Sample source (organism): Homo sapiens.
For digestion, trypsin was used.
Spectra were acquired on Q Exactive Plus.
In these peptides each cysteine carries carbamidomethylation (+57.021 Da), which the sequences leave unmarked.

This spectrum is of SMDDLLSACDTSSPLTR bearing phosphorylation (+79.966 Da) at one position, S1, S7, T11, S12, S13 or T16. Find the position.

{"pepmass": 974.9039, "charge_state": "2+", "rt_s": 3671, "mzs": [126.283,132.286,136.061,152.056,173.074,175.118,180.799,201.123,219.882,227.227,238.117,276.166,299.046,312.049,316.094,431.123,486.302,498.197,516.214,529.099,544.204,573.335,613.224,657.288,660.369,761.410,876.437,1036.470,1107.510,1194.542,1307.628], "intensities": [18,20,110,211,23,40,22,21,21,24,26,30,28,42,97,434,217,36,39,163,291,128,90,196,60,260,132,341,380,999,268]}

Take b4 at 529.099, y11 at 1194.542 and y12 at 1307.628: this evidence fits S1 and not S7. Placement on S1 fits y9 at 1036.470, y10 at 1107.510 and y11 at 1194.542; placement on T11 does not. Putting the modification on S1 matches y9 at 1036.470, y10 at 1107.510 and y11 at 1194.542; putting it on S12 does not. The site turns out to be S1: S(+79.97)MDDLLSACDTSSPLTR.

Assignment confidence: 99%
Fragment ions: y1 (175.118), internal LS (201.123), y2 (276.166), b2 (299.046), b3-H3PO4 (316.094), b4-H3PO4 (431.123), y4 (486.302), b4 (529.099), b5-H3PO4 (544.204), y5 (573.335), b6-H3PO4 (657.288), y6 (660.369), y7 (761.410), y8 (876.437), y9 (1036.470), y10 (1107.510), y11 (1194.542), y12 (1307.628)